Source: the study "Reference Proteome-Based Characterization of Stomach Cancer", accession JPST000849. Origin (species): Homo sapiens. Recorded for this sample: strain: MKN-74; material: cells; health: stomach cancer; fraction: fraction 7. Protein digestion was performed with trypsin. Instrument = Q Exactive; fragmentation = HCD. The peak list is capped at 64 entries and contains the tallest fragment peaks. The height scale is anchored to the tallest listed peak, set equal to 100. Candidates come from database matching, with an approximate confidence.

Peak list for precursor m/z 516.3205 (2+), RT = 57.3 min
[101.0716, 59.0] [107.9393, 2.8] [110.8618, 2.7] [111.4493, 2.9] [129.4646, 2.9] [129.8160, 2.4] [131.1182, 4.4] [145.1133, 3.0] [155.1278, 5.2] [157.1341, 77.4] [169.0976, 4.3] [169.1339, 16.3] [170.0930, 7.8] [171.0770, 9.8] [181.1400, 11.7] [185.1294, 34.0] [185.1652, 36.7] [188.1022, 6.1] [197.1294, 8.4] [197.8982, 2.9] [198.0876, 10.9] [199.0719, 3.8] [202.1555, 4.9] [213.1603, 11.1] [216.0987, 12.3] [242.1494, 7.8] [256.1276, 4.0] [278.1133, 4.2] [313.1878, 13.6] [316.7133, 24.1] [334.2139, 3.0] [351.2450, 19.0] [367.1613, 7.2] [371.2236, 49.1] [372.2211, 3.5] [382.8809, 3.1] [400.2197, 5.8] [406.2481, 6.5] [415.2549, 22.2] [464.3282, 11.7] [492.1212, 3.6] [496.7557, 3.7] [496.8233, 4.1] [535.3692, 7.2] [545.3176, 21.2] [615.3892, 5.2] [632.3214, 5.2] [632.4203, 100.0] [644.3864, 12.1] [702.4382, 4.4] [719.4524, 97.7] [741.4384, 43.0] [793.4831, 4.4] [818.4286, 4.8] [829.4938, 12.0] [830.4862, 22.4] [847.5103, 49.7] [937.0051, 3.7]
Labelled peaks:
181.1400 y1
351.2450 y3
464.3282 y4
535.3692 y5
632.4203 y6
316.7133 y6^2
719.4524 y7
847.5103 y8
185.1294 b2
313.1878 b3
400.2197 b4
615.3892 y6-NH3
829.4938 y8-H2O
830.4862 y8-NH3
415.2549 y8-H2O^2
157.1341 a2
169.0976 PA internal
188.1022 QS-CO internal
198.0876 QS-H2O internal
216.0987 QS internal
242.1494 LQ internal
256.1276 SPA internal
101.0716 Imm-Q
Possible identities:
- ALQSPALGLR(+6.02) 0.99
Modified residues: a heavy SILAC label on R10; Formula: C39[13C]6H80N14O13; Intensity explained: 66%; Bond coverage: 7 of 9; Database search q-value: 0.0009; Species: Homo sapiens; Measured neutral mass: 1030.626 Da